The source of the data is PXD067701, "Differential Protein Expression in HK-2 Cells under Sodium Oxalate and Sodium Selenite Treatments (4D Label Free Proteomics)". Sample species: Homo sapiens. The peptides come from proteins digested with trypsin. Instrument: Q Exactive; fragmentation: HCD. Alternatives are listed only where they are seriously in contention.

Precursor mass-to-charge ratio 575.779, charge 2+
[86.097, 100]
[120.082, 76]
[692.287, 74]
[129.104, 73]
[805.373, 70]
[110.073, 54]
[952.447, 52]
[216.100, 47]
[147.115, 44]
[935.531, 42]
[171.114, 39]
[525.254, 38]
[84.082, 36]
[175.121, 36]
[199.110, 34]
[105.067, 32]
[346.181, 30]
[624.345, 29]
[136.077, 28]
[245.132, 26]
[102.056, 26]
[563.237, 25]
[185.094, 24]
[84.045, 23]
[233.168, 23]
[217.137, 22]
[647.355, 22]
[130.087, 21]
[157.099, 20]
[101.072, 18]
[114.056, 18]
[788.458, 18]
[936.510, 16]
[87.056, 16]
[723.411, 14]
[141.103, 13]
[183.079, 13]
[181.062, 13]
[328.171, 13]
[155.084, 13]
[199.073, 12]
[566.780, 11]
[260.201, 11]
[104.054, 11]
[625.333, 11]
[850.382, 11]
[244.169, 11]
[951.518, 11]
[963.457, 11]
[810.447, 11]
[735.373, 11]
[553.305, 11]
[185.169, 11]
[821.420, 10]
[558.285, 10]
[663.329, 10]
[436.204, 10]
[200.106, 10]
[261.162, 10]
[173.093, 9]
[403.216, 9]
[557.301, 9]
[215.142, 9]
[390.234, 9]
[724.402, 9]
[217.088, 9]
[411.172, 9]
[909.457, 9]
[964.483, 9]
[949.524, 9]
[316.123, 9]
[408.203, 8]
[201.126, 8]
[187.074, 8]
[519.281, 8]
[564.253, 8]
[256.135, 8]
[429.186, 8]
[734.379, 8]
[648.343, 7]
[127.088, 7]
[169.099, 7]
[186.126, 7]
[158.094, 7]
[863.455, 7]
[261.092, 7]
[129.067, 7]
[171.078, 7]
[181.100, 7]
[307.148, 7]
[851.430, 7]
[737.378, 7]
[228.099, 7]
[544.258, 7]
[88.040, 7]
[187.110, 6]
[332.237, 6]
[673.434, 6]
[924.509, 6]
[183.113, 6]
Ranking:
- TPFIEC(+57.02)NGGR: 99%
Elemental formula: C48H75N15O16S; Calculated mass: 1149.5237 Da; Bonds covered: 6 of 9; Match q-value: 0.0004; Neutral mass: 1149.543 Da; Order taken from the database: C6-G9
Annotation:
86.097	imm L/I
120.082	imm F
692.287	y6
805.373	y7
952.447	y8
171.114	a2
525.254	y9++
175.121	y1
199.110	b2
346.181	b3
102.056	imm E
563.237	y5
84.045	imm E-H2O
87.056	imm N
328.171	b3-H2O
158.094	y1-NH3
181.100	b2-H2O